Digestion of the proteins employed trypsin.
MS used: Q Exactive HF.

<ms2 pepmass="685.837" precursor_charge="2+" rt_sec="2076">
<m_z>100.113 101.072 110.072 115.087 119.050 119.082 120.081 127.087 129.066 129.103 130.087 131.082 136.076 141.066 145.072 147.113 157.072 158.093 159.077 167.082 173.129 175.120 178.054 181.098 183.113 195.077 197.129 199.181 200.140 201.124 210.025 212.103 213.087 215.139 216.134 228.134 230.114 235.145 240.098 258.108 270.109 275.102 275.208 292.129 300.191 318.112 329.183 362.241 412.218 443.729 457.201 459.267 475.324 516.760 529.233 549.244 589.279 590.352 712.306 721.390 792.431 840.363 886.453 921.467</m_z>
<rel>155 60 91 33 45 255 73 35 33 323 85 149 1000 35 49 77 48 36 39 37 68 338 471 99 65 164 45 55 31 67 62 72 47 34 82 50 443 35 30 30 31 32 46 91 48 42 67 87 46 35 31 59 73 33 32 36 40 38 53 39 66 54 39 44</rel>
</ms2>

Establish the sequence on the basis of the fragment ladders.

At charge 2+, a precursor m/z of 685.837 gives a neutral mass of 1369.659 Da.

y ions: C-terminus first, starting mass water plus a proton (19.018):
y1 147.113: +128.095 = K
y2 275.208: +128.095 = K
y3 362.241: +87.033 = S
y4 475.324: +113.083 = L/I
y5 590.352: +115.028 = D
y6 721.390: +131.038 = M
y7 792.431: +71.041 = A
y8 921.467: +129.036 = E
How far from the last y ion to MH+? 449.20 = a gap of unknown composition

Together the steps give <gap 449.20>EAMDLSKK, with each open stretch written as its mass. L stands for leucine or isoleucine, which have the same mass.

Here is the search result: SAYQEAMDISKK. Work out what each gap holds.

449.20 = SAYQ (calculated 449.191)
Total: 1369.655 Da calculated, 1369.659 Da from the precursor.

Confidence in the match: near certain, 99%
Interpreted peaks: 147.113 (y1) | 275.208 (y2) | 362.241 (y3) | 475.324 (y4) | 590.352 (y5) | 721.390 (y6) | 792.431 (y7) | 921.467 (y8) | 159.077 (b2) | 129.103 (y1-H2O) | 130.087 (y1-NH3) | 516.760 (y9-NH3++) | 141.066 (b2-H2O) | 131.082 (a2) | 318.112 (int AMD) | 101.072 (imm Q) | 136.076 (imm Y)